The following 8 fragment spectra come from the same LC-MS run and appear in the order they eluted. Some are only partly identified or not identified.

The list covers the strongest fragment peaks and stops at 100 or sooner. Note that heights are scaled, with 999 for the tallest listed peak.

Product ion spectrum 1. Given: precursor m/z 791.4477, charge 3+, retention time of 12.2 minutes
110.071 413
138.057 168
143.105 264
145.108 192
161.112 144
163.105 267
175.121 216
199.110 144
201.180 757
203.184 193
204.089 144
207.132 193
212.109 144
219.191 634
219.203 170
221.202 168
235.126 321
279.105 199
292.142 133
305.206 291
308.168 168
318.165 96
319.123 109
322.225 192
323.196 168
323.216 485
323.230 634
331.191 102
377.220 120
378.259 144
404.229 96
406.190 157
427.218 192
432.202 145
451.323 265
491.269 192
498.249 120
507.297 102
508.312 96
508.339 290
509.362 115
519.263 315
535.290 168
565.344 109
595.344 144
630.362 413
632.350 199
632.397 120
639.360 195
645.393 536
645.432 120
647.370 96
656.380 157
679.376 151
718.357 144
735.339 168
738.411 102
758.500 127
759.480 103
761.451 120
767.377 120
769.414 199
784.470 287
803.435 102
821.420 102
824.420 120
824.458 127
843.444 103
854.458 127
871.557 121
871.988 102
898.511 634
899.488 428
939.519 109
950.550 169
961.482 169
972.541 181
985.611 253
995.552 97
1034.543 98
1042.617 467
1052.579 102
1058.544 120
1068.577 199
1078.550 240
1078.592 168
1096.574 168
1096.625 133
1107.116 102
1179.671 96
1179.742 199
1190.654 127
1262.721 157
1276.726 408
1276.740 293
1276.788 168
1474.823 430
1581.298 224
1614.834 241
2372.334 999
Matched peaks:
| m/z | ion |
|---|---|
| 110.071 | immonium H |
| 308.168 | internal-IHG |
| 323.196 | y3++ |
| 451.323 | y1 |
| 508.339 | y2 |
| 519.263 | internal-PHGGGL |
| 630.362 | y10-NH3++ |
| 645.393 | y3 |
| 871.557 | y5 |
| 871.988 | y15++ |
| 898.511 | b6 |
| 985.611 | y7 |
| 995.552 | b7 |
| 1042.617 | y8 |
| 1078.592 | b8-H2O |
| 1096.574 | b8 |
| 1179.671 | y9 |
| 1276.740 | y10 |
| 1474.823 | y12 |
| 1614.834 | b14 |
Sequences that fit:
1. (itraq8)-Q(-nh3)LTPGNPTPHGGGLIHGK(itraq8) | 0.70

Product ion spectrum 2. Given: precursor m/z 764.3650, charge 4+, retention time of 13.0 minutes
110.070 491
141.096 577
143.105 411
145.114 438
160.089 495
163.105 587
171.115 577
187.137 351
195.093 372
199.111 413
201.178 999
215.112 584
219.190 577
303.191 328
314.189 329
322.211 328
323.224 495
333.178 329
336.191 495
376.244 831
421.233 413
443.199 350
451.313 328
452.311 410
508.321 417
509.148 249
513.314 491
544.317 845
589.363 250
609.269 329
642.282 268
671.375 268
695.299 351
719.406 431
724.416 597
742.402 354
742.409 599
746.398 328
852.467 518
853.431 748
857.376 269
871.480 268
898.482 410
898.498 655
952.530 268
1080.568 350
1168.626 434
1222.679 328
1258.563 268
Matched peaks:
| m/z | ion |
|---|---|
| 110.070 | immonium H |
| 215.112 | y2-NH3 |
| 336.191 | b4++ |
| 376.244 | b1 |
| 513.314 | b2 |
| 544.317 | y6 |
| 671.375 | b4 |
| 742.409 | b5 |
| 853.431 | y9 |
| 898.498 | b7 |
Sequences that fit:
1. (itraq8)-AHGTAVGLPTEDDM(ox)GNSEVGHN(deam)ALGAGR | 0.85

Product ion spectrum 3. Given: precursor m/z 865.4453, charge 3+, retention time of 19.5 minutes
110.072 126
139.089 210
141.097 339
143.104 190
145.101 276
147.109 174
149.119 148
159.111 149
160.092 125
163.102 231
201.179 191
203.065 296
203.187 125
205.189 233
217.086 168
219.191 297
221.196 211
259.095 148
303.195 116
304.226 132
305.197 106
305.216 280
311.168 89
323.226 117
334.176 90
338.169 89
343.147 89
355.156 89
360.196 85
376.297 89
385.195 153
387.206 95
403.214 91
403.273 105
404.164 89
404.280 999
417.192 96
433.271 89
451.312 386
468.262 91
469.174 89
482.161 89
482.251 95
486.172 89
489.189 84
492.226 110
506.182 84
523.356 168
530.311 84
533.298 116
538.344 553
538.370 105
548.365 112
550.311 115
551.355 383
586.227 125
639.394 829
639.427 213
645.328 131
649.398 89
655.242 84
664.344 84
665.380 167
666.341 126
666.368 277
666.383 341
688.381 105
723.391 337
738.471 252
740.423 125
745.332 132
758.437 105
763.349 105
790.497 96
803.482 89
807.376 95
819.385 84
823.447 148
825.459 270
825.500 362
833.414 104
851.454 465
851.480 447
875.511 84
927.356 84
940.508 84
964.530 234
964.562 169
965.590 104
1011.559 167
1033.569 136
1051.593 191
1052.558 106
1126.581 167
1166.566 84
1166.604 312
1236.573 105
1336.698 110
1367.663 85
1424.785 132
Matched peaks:
| m/z | ion |
|---|---|
| 404.280 | b1 |
| 451.312 | y1 |
| 523.356 | a2 |
| 538.344 | y2 |
| 551.355 | b2 |
| 639.394 | y3 |
| 666.383 | b3 |
| 723.391 | b4 |
| 738.471 | y4 |
| 807.376 | y13-NH3++ |
| 825.500 | y5 |
| 851.454 | b5 |
| 940.508 | y6 |
| 964.530 | b6 |
| 1011.559 | y7 |
| 1033.569 | b7-H2O |
| 1051.593 | b7 |
| 1126.581 | y8 |
| 1166.604 | b8 |
| 1367.663 | b10 |
Sequences that fit:
1. (itraq8)-VFN(deam)GQISDSNTDADSVTSK(itraq8) | 0.95

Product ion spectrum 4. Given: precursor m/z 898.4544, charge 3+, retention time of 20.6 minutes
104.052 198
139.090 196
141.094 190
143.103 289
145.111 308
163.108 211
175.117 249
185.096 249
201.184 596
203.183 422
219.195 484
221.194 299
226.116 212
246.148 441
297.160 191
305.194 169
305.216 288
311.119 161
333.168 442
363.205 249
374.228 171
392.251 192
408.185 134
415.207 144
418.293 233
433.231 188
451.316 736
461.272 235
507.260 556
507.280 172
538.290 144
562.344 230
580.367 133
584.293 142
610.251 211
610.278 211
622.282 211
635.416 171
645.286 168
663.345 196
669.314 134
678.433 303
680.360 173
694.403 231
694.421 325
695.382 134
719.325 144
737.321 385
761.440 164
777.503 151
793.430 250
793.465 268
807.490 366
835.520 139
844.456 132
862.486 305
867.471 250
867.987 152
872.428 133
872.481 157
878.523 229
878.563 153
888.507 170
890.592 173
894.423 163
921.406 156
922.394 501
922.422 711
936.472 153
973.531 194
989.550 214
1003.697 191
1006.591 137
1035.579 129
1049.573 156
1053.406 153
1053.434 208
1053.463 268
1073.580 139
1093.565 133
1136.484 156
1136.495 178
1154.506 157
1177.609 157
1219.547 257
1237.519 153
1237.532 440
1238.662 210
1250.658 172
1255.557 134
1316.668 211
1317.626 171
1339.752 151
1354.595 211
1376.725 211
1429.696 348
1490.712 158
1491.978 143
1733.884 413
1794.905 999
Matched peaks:
| m/z | ion |
|---|---|
| 104.052 | immonium M |
| 392.251 | b1 |
| 451.316 | y1 |
| 507.280 | b2 |
| 562.344 | y2-H2O |
| 580.367 | y2 |
| 694.403 | y3 |
| 719.325 | b4-H2O |
| 737.321 | b4 |
| 807.490 | y4 |
| 878.523 | y5 |
| 922.394 | b6 |
| 989.550 | y6-NH3 |
| 1006.591 | y6 |
| 1053.434 | b7 |
| 1136.484 | b8-H2O |
| 1154.506 | b8 |
| 1237.532 | b9-H2O |
| 1238.662 | y8 |
| 1255.557 | b9 |
| 1354.595 | b10 |
Sequences that fit:
1. (itraq8)-SDN(deam)DGQMTTVTTMQAINEK(itraq8) | 0.95

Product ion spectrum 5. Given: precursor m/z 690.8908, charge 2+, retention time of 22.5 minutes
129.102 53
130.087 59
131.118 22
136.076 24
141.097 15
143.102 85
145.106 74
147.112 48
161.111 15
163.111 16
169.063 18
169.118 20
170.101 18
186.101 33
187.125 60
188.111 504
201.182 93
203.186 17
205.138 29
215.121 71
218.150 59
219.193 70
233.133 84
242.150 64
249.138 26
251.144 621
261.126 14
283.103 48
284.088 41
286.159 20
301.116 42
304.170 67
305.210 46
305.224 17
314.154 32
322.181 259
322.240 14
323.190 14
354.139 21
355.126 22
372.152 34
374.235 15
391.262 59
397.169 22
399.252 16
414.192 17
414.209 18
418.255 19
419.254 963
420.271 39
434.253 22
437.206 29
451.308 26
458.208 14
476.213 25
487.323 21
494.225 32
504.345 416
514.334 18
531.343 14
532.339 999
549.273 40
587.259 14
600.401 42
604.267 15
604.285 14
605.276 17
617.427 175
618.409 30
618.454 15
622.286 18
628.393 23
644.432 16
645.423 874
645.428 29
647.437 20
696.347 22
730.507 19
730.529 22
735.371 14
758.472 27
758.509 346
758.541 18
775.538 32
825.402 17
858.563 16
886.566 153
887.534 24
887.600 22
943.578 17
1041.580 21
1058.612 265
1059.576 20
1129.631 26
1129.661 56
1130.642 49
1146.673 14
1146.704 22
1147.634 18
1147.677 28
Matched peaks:
| m/z | ion |
|---|---|
| 391.262 | a2 |
| 419.254 | b2 |
| 504.345 | a3 |
| 514.334 | b3-H2O |
| 532.339 | b3 |
| 604.267 | y4-H2O |
| 605.276 | y4-H2O isotope |
| 617.427 | a4 |
| 622.286 | y4 |
| 645.423 | b4 |
| 735.371 | y5 |
| 758.509 | b5 |
Sequences that fit:
1. (itraq8)-GGLILWTC(cam)R selected as M+1 | 0.75

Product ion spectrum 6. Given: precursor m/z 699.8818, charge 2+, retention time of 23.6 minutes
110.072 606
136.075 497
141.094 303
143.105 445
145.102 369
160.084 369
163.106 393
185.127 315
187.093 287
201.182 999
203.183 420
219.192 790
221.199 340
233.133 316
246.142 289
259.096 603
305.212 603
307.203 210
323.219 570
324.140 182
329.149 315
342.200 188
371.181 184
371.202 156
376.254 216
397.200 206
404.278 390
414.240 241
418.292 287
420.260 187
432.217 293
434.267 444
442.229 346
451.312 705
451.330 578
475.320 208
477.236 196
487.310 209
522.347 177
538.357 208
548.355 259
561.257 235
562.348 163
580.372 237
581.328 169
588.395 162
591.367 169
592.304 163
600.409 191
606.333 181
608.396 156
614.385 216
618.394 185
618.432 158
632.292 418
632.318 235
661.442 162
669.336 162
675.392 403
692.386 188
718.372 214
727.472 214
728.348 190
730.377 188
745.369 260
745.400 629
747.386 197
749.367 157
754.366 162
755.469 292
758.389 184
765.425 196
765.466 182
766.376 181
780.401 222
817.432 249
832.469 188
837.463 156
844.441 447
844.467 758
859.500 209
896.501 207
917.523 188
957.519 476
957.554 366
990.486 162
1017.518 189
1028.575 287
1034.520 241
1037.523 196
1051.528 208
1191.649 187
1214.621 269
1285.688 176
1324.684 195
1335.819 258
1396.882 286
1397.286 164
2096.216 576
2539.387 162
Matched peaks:
| m/z | ion |
|---|---|
| 185.127 | b2 |
| 432.217 | y4 |
| 442.229 | b5 |
| 561.257 | y5 |
| 632.292 | y6 |
| 728.348 | y7-NH3 |
| 745.369 | y7 |
| 844.441 | y8 |
| 957.519 | y9 |
| 1028.575 | y10 |
| 1214.621 | y12 |
| 1285.688 | y13 |
Sequences that fit:
1. LAADAIVLAEGAER | 0.90

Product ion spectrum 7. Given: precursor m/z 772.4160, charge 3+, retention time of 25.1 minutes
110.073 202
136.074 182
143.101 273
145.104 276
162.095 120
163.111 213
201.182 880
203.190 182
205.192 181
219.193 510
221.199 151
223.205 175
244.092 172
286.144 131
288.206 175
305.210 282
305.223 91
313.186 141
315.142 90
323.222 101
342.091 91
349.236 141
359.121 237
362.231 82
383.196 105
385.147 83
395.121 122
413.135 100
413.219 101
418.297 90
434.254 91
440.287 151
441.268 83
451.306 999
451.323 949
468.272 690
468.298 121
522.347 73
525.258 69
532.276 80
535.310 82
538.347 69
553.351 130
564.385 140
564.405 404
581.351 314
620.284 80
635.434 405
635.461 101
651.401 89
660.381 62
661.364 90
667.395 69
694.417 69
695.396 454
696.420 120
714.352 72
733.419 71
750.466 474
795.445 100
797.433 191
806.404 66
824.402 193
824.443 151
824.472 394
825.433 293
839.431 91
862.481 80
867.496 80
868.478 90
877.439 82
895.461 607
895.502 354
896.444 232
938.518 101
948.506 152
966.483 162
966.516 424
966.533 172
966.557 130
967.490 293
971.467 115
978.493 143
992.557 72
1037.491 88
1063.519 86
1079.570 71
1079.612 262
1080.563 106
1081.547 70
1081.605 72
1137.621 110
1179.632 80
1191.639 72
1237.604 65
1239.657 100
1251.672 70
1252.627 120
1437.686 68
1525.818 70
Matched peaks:
| m/z | ion |
|---|---|
| 136.074 | immonium Y |
| 244.092 | internal-GDA |
| 305.210 | intact tag |
| 313.186 | internal-AALG |
| 440.287 | a1 |
| 451.323 | y1 |
| 468.272 | b1 |
| 564.405 | y2 |
| 581.351 | b2 |
| 635.434 | y3 |
| 667.395 | a3 |
| 695.396 | b3 |
| 750.466 | y4 |
| 824.443 | b4 |
| 938.518 | a6 |
| 948.506 | b6-H2O |
| 966.516 | b6 |
| 992.557 | y6 |
| 1079.612 | b7 |
| 1251.672 | b9 |
Sequences that fit:
1. (itraq8)-YLNEAALGDANQDAIK(itraq8) selected as M+1 | 0.55
2. (itraq8)-YLNEAALGDAN(deam)QDAIK(itraq8) | 0.10
3. (itraq8)-YLNEAALGDANQ(deam)DAIK(itraq8) | 0.05

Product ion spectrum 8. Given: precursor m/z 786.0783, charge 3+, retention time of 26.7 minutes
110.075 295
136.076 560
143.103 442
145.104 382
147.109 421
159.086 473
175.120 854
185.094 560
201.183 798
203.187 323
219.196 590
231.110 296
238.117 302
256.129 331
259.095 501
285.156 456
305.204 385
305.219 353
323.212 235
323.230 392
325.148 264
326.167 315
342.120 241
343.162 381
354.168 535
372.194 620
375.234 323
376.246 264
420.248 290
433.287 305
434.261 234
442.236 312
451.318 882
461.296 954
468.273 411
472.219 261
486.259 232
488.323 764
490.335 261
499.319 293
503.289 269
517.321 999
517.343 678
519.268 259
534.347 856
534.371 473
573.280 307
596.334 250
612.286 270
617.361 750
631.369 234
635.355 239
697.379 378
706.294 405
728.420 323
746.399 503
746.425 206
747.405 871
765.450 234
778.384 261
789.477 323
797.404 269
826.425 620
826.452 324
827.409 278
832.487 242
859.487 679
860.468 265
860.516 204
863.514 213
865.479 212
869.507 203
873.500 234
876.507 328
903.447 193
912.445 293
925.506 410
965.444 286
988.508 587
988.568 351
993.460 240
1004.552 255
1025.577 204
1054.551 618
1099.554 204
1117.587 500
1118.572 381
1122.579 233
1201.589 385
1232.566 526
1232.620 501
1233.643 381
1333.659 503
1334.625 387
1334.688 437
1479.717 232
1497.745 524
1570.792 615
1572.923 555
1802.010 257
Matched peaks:
| m/z | ion |
|---|---|
| 175.120 | y1 |
| 238.117 | internal-PSA-H2O |
| 256.129 | internal-PSA |
| 343.162 | internal-PSAS |
| 375.234 | y3 |
| 486.259 | y8-NH3++ |
| 488.323 | y4 |
| 503.289 | b7-H2O++ |
| 517.321 | b2-NH3 |
| 534.347 | b2 |
| 617.361 | y5 |
| 746.399 | y6 |
| 789.477 | b5 |
| 797.404 | b12-NH3++ |
| 859.487 | y7 |
| 876.507 | b6 |
| 1099.554 | y9-H2O |
| 1117.587 | y9 |
| 1232.620 | y10 |
| 1333.659 | y11 |
| 1479.717 | b11-H2O |
| 1497.745 | b11 |
Sequences that fit:
1. TK(itraq8)PSASFTDEEIEELTVR | 0.99

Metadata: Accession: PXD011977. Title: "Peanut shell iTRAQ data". Sample origin: Arachis hypogaea. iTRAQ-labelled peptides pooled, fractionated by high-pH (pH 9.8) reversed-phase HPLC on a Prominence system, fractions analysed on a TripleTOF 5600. The sample: run type: fraction series; material: shell; extract: high-pH reversed-phase peptide fraction; itraq channels: mixed treatment conditions. Enzymatic digestion was performed using trypsin. Acquisition was done on TripleTOF 5600.